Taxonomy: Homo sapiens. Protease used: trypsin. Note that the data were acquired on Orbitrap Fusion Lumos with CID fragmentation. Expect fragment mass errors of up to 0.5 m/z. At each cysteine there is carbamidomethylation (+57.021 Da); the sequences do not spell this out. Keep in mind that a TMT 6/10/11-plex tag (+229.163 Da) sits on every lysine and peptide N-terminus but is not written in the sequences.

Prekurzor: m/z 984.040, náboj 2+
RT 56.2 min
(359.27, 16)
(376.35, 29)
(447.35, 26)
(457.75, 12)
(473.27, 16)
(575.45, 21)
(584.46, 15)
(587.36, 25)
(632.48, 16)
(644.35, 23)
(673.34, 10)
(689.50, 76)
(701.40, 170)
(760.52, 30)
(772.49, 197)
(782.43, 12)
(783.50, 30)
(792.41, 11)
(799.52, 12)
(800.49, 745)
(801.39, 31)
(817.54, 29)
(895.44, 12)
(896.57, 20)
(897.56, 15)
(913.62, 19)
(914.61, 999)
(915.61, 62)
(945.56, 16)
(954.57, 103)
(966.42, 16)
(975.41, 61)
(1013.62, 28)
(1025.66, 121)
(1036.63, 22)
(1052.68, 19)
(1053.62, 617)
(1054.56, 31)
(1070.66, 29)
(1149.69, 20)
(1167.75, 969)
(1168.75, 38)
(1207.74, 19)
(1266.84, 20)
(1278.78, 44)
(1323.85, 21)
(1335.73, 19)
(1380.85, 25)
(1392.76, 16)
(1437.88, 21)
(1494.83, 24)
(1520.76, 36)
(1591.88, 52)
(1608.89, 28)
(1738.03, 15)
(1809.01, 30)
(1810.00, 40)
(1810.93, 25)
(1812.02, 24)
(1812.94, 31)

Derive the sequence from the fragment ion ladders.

The precursor at m/z 984.040, charge 2+, has a neutral mass of 1966.065 Da.

y ladder from the C-terminus, baseline water + proton = 19.018:
y1 376.35: +357.33 = K(+229.16)
y2 447.35: +71.00 = A
y? 575.45: +128.10 = maybe Q, or A + G; order not shown
y? 632.48: +57.03 = G
y? 689.50: +57.02 = G
y? 760.52: +71.02 = A
y? 817.54: +57.02 = G
y? 914.61: +97.07 = P
y? 1013.62: +99.01 = V
y? 1070.66: +57.04 = G
y? 1167.75: +97.09 = P
y? 1266.84: +99.09 = V
y? 1323.85: +57.01 = G
y? 1380.85: +57.00 = G
y? 1437.88: +57.03 = G
y? 1494.83: +56.95 = G
y? 1608.89: +114.06 = N
Remaining mass between the last y ion and MH+: 358.18 = E with the terminal +229.16

Stepping through the b ions from the N-terminus, beginning from a proton (1.007):
b? 587.36: +586.35 = perhaps K(+229.16), after taking off the terminal +229.16
b? 644.35: +56.99 = G
b? 701.40: +57.05 = G
b? 800.49: +99.09 = V
b? 954.57: +154.08 = maybe G + P; order not shown
b? 1053.62: +99.05 = V
b? 1207.74: +154.12 = maybe G + P; order not shown
b? 1278.78: +71.04 = A
b? 1335.73: +56.95 = G
b? 1392.76: +57.03 = G
b? 1520.76: +128.00 = maybe Q, or A + G; order not shown
End of the b ladder to MH+ - H2O: 428.30 = maybe A + K(+229.16); order not shown

Together the steps give ENGGGGVPGVPGAGG[gap 128.00]AK, with each open stretch written as its mass.

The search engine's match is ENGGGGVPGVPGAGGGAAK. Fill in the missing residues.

GA accounts for the 128.00 gap (calc. 128.059).
Total: 1966.064 Da calculated, 1966.065 Da from the precursor.

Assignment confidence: 0.99
Ion assignments:
m/z 376.35: y1
m/z 447.35: y2
m/z 575.45: y4
m/z 632.48: y5
m/z 689.50: y6
m/z 760.52: y7
m/z 817.54: y8
m/z 914.61: y9
m/z 1013.62: y10
m/z 1070.66: y11
m/z 1167.75: y12
m/z 1266.84: y13
m/z 1323.85: y14
m/z 1380.85: y15
m/z 1437.88: y16
m/z 1494.83: y17
m/z 1608.89: y18
m/z 587.36: b4
m/z 644.35: b5
m/z 701.40: b6
m/z 800.49: b7
m/z 954.57: b9
m/z 1053.62: b10
m/z 1207.74: b12
m/z 1278.78: b13
m/z 1335.73: b14
m/z 1392.76: b15
m/z 1520.76: b17
m/z 799.52: y8-H2O
m/z 782.43: b7-H2O
m/z 783.50: b7-NH3
m/z 1036.63: b10-NH3
m/z 772.49: a7
m/z 1025.66: a10
m/z 801.39: b7 isotope
m/z 915.61: y9 isotope
m/z 1054.56: b10 isotope
m/z 1168.75: y12 isotope